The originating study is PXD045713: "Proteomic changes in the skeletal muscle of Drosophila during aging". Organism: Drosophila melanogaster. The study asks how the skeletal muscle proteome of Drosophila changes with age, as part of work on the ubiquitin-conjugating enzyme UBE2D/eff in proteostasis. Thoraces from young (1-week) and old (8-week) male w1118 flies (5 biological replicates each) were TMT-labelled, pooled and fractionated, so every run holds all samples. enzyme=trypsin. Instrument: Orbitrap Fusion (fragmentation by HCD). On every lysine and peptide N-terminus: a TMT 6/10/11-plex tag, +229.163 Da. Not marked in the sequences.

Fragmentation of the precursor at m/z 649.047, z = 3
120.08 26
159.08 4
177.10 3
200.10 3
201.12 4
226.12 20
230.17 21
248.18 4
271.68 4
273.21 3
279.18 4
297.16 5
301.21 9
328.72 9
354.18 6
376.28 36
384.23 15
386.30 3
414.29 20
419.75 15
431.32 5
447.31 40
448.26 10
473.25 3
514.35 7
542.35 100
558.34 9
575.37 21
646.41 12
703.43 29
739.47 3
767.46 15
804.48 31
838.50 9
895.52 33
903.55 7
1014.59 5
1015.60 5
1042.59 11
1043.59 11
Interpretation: ALQPQAGFVTGAQAK
Posterior probability: 99%
Molecular formula: C82[13C]8H147N21[15N]2O24 | Theoretical neutral mass: 1944.1198 Da | Intensity explained: 88% | Cleavages seen: 13 of 14 | Protein's organism: Drosophila melanogaster | Observed mass: 1944.119 Da
Peaks accounted for: 542.35 -> b3; 447.31 -> y2; 376.28 -> y1; 895.52 -> b7; 804.48 -> y6; 703.43 -> y5; 120.08 -> F immonium; 575.37 -> y3; 230.17 -> intact tag; 226.12 -> internal QP; 414.29 -> b2; 767.46 -> b5; 646.41 -> y4; 1043.59 -> b8 isotope; 1042.59 -> b8; 838.50 -> b6; 301.21 -> b1; 558.34 -> y3-NH3; 514.35 -> a3; 903.55 -> y7; 354.18 -> internal QPQ; 297.16 -> internal PQA; 1015.60 -> a8 isotope; 1014.59 -> a8; 159.08 -> internal TG; 201.12 -> internal VT; 739.47 -> a5; 273.21 -> a1; 386.30 -> a2; 200.10 -> internal QA